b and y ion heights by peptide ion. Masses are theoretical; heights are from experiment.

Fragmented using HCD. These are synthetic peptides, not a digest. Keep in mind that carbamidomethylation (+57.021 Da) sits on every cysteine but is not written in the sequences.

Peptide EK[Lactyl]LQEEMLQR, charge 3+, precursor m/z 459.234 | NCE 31
```
175.119 <100> "y1"
208.634 <7> "y3 2+"
303.178 <30> "y2"
330.166 <80> "b2"
416.262 <96> "y3"
443.250 <35> "b3"
467.227 <1> "y7 2+"
480.721 <2> "b7 2+"
537.263 <1> "b8 2+"
547.302 <70> "y4"
571.309 <7> "b4"
601.292 <4> "b9 2+"
676.345 <17> "y5"
700.351 <10> "b5"
805.387 <10> "y6"
829.394 <5> "b6"
960.434 <6> "b7"
```

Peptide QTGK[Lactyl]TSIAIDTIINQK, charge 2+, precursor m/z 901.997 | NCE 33
```
147.113 <14> "y1"
275.171 <14> "y2"
287.135 <42> "b3"
389.214 <52> "y3"
502.298 <39> "y4"
615.382 <14> "y5"
716.430 <16> "y6"
831.457 <48> "y7"
944.541 <46> "y8"
1015.578 <100> "y9"
1128.662 <31> "y10"
1215.694 <42> "y11"
1316.742 <34> "y12"
```

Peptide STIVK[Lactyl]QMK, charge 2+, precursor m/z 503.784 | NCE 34
```
147.113 <10> "y1"
189.087 <30> "b2"
278.153 <12> "y2"
302.171 <10> "b3"
353.202 <5> "y5 2+"
401.239 <2> "b4"
406.212 <20> "y3"
409.744 <4> "y6 2+"
601.356 <1> "b5"
606.328 <84> "y4"
705.396 <100> "y5"
818.480 <53> "y6"
919.528 <2> "y7"
```

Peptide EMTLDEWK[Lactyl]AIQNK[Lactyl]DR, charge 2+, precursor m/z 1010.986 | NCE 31
```
175.119 <20> "y1"
261.090 <18> "b2"
290.146 <16> "y2"
362.138 <26> "b3"
475.222 <3> "b4"
490.262 <13> "y3"
558.804 <1> "y8 2+"
590.249 <7> "b5"
604.305 <42> "y4"
651.844 <2> "y9 2+"
719.292 <8> "b6"
732.363 <76> "y5"
766.359 <1> "b12 2+"
830.420 <1> "y12 2+"
845.448 <48> "y6"
866.417 <1> "b13 2+"
880.944 <1> "y13 2+"
905.371 <6> "b7"
916.485 <100> "y7"
923.930 <1> "b14 2+"
946.465 <1> "y14 2+"
1105.487 <6> "b8"
1116.601 <51> "y8"
1176.524 <5> "b9"
1289.608 <1> "b10"
1302.680 <31> "y9"
1431.723 <12> "y10"
1531.710 <1> "b12"
1546.750 <22> "y11"
1659.834 <6> "y12"
1760.881 <3> "y13"
```

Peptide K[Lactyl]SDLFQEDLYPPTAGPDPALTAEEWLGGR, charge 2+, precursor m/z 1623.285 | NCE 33
```
175.119 <11> "y1"
288.155 <4> "b2"
289.162 <10> "y3"
402.246 <6> "y4"
403.182 <14> "b3"
516.266 <9> "b4"
588.325 <9> "y5"
663.335 <4> "b5"
717.368 <9> "y6"
846.410 <3> "y7"
917.448 <8> "y8"
920.436 <5> "b7"
967.984 <17> "y19 2+"
1018.495 <10> "y9"
1035.463 <9> "b8"
1131.579 <5> "y10"
1148.547 <7> "b9"
1299.669 <100> "y12"
1511.749 <6> "y14"
1568.770 <12> "y15"
1740.855 <4> "y17"
1837.908 <5> "y18"
1934.961 <34> "y19"
```

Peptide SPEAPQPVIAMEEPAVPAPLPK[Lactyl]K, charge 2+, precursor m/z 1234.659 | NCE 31
```
147.113 <6> "y1"
185.092 <40> "b2"
314.135 <48> "b3"
347.229 <7> "y2"
385.172 <92> "b4"
444.282 <100> "y3"
482.225 <9> "b5"
610.283 <98> "b6"
654.419 <53> "y5"
707.336 <8> "b7"
775.418 <2> "y14 2+"
806.404 <75> "b8"
822.508 <83> "y7"
919.488 <50> "b9"
921.577 <14> "y8"
990.525 <5> "b10"
992.614 <3> "y9"
1089.667 <56> "y10"
1121.566 <5> "b11"
1218.709 <15> "y11"
1250.609 <14> "b12"
1347.752 <37> "y12"
1379.651 <12> "b13"
1478.792 <29> "y13"
1547.741 <5> "b15"
1646.809 <4> "b16"
1662.913 <23> "y15"
1859.035 <5> "y17"
```

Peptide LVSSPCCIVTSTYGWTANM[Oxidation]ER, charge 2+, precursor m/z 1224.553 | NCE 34
```
175.119 <100> "y1"
213.160 <60> "b2"
304.162 <22> "y2"
636.277 <30> "y5"
737.325 <44> "y6"
923.404 <33> "y7"
980.425 <52> "y8"
1143.489 <39> "y9"
1244.536 <31> "y10"
1331.568 <66> "y11"
1432.616 <96> "y12"
1531.685 <40> "y13"
```

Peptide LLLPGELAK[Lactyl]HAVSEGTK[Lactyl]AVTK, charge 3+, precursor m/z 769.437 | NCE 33
```
147.113 <13> "y1"
227.175 <100> "b2"
248.160 <18> "y2"
340.259 <7> "b3"
347.229 <6> "y3"
418.266 <9> "y4"
496.767 <2> "y9 2+"
618.382 <4> "y5"
650.349 <10> "y12 2+"
719.430 <1> "y6"
750.407 <4> "y13 2+"
776.451 <13> "y7"
785.925 <6> "y14 2+"
842.467 <6> "y15 2+"
905.494 <8> "y8"
906.989 <3> "y16 2+"
935.499 <18> "y17 2+"
984.026 <84> "y18 2+"
992.526 <30> "y9"
1040.568 <10> "y19 2+"
1091.594 <16> "y10"
1162.631 <19> "y11"
1299.690 <17> "y12"
1499.806 <7> "y13"
1570.844 <2> "y14"
```

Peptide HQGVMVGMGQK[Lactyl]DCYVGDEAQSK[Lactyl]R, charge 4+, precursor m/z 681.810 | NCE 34
```
175.119 <17> "y1"
231.637 <1> "y3 2+"
266.125 <14> "b2"
295.666 <3> "y4 2+"
323.146 <1> "b3"
331.185 <3> "y5 2+"
375.235 <10> "y2"
422.215 <7> "b4"
453.220 <1> "y7 2+"
462.267 <52> "y3"
481.731 <1> "y8 2+"
531.265 <2> "y9 2+"
588.262 <6> "b15 3+"
590.326 <64> "y4"
661.363 <68> "y5"
768.342 <2> "y19 3+"
790.405 <29> "y6"
905.432 <20> "y7"
962.454 <100> "y8"
1008.443 <2> "y16 2+"
1061.522 <16> "y9"
1224.585 <1> "y10"
1225.582 <1> "b11"
```

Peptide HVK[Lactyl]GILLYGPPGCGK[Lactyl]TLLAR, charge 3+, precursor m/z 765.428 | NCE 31
```
175.119 <14> "y1"
219.129 <1> "b3 2+"
237.135 <5> "b2"
246.156 <11> "y2"
247.640 <1> "b4 2+"
304.182 <2> "b5 2+"
359.240 <5> "y3"
360.724 <6> "b6 2+"
417.266 <3> "b7 2+"
437.251 <1> "b3"
472.324 <2> "y4"
494.272 <6> "b4"
498.797 <2> "b8 2+"
524.284 <1> "y9 2+"
573.372 <6> "y5"
575.835 <1> "b10 2+"
607.356 <19> "b5"
624.361 <1> "b11 2+"
649.848 <100> "y12 2+"
720.440 <34> "b6"
731.380 <1> "y13 2+"
773.488 <5> "y6"
787.922 <1> "y14 2+"
830.509 <11> "y7"
833.524 <29> "b7"
901.006 <1> "y16 2+"
996.588 <9> "b8"
1047.562 <4> "y9"
1053.609 <26> "b9"
1241.667 <1> "y11"
1298.688 <10> "y12"
1304.736 <1> "b12"
```

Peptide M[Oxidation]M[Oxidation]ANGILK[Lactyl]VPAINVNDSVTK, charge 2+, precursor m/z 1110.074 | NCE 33
```
147.113 <8> "y1"
248.160 <12> "y2"
295.078 <29> "b2"
347.229 <4> "y3"
366.115 <11> "b3"
434.261 <11> "y4"
480.158 <8> "b4"
537.180 <14> "b5"
549.288 <6> "y5"
650.264 <9> "b6"
663.331 <19> "y6"
762.399 <9> "y7"
763.348 <4> "b7"
876.442 <21> "y8"
893.447 <5> "b16 2+"
963.464 <3> "b8"
989.526 <7> "y9"
1060.563 <2> "y10"
1157.616 <100> "y11"
1256.684 <21> "y12"
1456.801 <9> "y13"
1569.885 <9> "y14"
```

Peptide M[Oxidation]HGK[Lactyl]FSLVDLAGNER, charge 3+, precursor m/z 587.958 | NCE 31
```
143.054 <1> "b2 2+"
175.119 <100> "y1"
273.635 <1> "y5 2+"
304.162 <17> "y2"
330.177 <12> "y6 2+"
345.157 <3> "b5 2+"
388.673 <35> "b6 2+"
418.204 <10> "y3"
445.215 <10> "b7 2+"
475.226 <88> "y4"
494.750 <7> "b8 2+"
537.283 <8> "y10 2+"
542.239 <15> "b4"
546.263 <92> "y5"
552.263 <47> "b9 2+"
659.347 <24> "y6"
689.308 <20> "b5"
729.856 <1> "b13 2+"
774.374 <58> "y7"
776.340 <47> "b6"
873.442 <30> "y8"
889.424 <26> "b7"
986.527 <6> "y9"
988.492 <12> "b8"
1103.519 <23> "b9"
```

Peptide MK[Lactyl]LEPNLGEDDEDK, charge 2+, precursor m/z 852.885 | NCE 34
```
147.113 <68> "y1"
262.140 <12> "y2"
332.164 <100> "b2"
445.248 <39> "b3"
506.209 <12> "y4"
621.236 <10> "y5"
807.300 <34> "y7"
920.384 <10> "y8"
1034.427 <10> "y9"
1131.480 <58> "y10"
1373.607 <9> "y12"
```